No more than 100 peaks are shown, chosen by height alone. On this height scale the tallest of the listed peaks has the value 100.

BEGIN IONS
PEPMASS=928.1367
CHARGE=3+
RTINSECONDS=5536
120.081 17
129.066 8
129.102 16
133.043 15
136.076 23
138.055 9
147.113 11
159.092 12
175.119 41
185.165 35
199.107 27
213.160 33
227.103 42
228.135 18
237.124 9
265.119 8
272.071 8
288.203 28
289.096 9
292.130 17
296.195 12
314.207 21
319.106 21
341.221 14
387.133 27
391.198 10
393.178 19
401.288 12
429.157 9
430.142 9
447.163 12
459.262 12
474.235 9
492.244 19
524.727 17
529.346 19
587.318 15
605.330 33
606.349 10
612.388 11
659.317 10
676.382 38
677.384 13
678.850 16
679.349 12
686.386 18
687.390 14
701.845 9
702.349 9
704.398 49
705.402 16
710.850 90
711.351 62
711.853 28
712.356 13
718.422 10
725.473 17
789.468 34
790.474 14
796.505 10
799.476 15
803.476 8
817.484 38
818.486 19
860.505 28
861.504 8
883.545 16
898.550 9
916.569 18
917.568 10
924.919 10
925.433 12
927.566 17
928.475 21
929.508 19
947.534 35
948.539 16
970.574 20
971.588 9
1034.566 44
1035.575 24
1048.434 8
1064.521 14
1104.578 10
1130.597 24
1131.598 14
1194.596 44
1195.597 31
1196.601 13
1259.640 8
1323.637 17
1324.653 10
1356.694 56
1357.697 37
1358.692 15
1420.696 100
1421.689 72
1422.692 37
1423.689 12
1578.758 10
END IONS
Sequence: VLTYQVLVQC[+57.0215]GTPEC[+57.0215]SSAIM[+15.9949]QILR, probability 0.99
Elemental formula: C119H200N32O38S3
Monoisotopic mass: 2781.3863 Da
Explained intensity: 83%
Protein: Vitellogenin domain-containing protein (apobb.1, A0A8C4GX89)
Protein positions: 360-383
Neutral mass: 2781.388 Da
Residues the ladder does not order: V1-L2, Y4-Q5, V8-C10, G11-T12
Labelled peaks:
immonium C(cam) 133.043
immonium Y 136.076
y1 175.119
a2 185.165
internal-TP 199.107
b2 213.160
internal-PE 227.103
internal-QV 228.135
internal-TY-CO 237.124
internal-TY 265.119
y2 288.203
internal-QC[+57.0215] 289.096
internal-YQ 292.130
b3-H2O 296.195
b3 314.207
internal-C[+57.0215]GT 319.106
internal-QVL 341.221
internal-PEC[+57.0215] 387.133
internal-YQV 391.198
internal-TYQ 393.178
y3 401.288
internal-QC[+57.0215]GT 447.163
b4-H2O 459.262
internal-TYQV 492.244
y4 529.346
b5-H2O 587.318
b5 605.330
y5 676.382
y5 M+1 677.384
y12-CH4SO^2 678.850
y12-CH4SO^2 M+1 679.349
b6-H2O 686.386
b6-H2O M+1 687.390
y12-H2O^2 701.845
y12-H2O^2 M+1 702.349
b6 704.398
b6 M+1 705.402
y12^2 710.850
y12^2 M+1 711.351
y12^2 M+2 711.853
y12^2 M+3 712.356
y6 789.468
y6 M+1 790.474
y7-CH4SO 796.505
b7-H2O 799.476
b7 817.484
b7 M+1 818.486
y7 860.505
y7 M+1 861.504
y16-H2O^2 924.919
y8 947.534
y8 M+1 948.539
y9-CH4SO 970.574
y9 1034.566
y9 M+1 1035.575
y10-CH4SO 1130.597
y10-CH4SO M+1 1131.598
y10 1194.596
y10 M+1 1195.597
y10 M+2 1196.601
y11-CH4SO 1259.640
y11 1323.637
y12-CH4SO 1356.694
y12-CH4SO M+1 1357.697
y12-CH4SO M+2 1358.692
y12 1420.696
y12 M+1 1421.689
y12 M+2 1422.692
y12 M+3 1423.689
y14 1578.758

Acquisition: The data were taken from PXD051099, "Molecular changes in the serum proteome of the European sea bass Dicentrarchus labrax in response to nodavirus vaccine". Source species: Dicentrarchus labrax. Sample details: material: blood serum. Enzyme: trypsin. Acquisition instrument: Orbitrap Exploris 480.